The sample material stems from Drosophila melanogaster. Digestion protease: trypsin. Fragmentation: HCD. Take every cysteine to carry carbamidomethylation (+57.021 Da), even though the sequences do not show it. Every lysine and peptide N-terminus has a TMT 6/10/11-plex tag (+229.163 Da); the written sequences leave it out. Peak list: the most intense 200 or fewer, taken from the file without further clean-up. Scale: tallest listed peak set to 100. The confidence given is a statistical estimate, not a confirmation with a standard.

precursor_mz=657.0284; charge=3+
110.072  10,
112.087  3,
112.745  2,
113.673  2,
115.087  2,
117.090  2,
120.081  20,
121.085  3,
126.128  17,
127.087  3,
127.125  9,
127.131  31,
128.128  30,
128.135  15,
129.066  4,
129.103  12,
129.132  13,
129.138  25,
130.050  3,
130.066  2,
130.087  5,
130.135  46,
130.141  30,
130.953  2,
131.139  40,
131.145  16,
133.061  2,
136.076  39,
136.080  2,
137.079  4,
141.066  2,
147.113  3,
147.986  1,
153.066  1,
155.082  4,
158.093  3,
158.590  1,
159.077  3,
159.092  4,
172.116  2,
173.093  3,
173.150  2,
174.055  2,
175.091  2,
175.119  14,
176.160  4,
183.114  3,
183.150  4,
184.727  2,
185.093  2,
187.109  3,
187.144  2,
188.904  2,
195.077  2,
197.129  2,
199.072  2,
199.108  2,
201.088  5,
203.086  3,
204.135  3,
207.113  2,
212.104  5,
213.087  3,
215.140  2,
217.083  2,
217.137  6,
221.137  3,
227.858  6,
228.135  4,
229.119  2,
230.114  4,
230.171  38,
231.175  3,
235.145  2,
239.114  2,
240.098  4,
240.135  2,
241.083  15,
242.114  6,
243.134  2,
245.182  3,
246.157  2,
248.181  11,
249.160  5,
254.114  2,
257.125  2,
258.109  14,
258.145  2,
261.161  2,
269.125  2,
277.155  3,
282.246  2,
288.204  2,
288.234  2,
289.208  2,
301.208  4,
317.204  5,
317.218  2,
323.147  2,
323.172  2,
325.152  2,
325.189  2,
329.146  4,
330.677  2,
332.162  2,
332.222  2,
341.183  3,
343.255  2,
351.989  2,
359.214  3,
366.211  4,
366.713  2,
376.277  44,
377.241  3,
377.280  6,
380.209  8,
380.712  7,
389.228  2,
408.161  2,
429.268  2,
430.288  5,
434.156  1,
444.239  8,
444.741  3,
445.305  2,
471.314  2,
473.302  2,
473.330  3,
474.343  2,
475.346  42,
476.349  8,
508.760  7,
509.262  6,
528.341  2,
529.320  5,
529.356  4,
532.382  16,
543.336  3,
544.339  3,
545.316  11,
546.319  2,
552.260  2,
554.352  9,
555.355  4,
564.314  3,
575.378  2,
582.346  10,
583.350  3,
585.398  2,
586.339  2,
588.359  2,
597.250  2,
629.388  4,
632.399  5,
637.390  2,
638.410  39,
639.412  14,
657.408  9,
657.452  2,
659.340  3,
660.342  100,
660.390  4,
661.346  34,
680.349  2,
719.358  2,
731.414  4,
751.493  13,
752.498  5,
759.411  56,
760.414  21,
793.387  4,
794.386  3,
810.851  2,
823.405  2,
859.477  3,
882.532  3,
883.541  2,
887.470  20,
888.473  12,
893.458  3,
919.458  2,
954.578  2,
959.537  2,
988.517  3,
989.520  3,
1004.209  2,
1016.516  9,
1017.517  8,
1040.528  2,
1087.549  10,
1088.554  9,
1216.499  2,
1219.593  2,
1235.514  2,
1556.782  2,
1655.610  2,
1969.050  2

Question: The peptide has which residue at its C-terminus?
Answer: Lysine (K)

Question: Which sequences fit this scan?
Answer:
1. SLDDVQEAMLYVK, confident, 99%

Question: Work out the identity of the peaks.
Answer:
- tag reporter, 126.128
- tag reporter, 127.125
- tag reporter, 127.131
- tag reporter, 128.128
- tag reporter, 128.135
- tag reporter, 129.132
- tag reporter, 129.138
- tag reporter, 130.135
- tag reporter, 130.141
- tag reporter, 131.139
- tag reporter, 131.145
- imm Y, 136.076
- imm Y M+1, 137.079
- int EA-CO, 173.093
- int AM-CO, 175.091
- int EA, 201.088
- int AM, 203.086
- int VQ, 228.135
- int LD, 229.119
- int QE-CO, 230.114
- cleaved tag, 230.171
- cleaved tag M+1, 231.175
- int QE-H2O, 240.098
- int LY-CO, 249.160
- int QE, 258.109
- int LY, 277.155
- a1, 289.208
- b1, 317.204
- int QEA, 329.146
- y1, 376.277
- y1 M+1, 377.280
- b2, 430.288
- y2, 475.346
- y2 M+1, 476.349
- b3, 545.316
- b3 M+1, 546.319
- y3, 638.410
- y3 M+1, 639.412
- b4, 660.342
- b4 M+1, 661.346
- a5, 731.414
- y4, 751.493
- y4 M+1, 752.498
- b5, 759.411
- b5 M+1, 760.414
- a6, 859.477
- y5, 882.532
- y5 M+1, 883.541
- b6, 887.470
- b6 M+1, 888.473
- a7, 988.517
- a7 M+1, 989.520
- b7, 1016.516
- b7 M+1, 1017.517
- b8, 1087.549
- b8 M+1, 1088.554

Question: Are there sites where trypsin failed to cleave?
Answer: Missed sites: 0.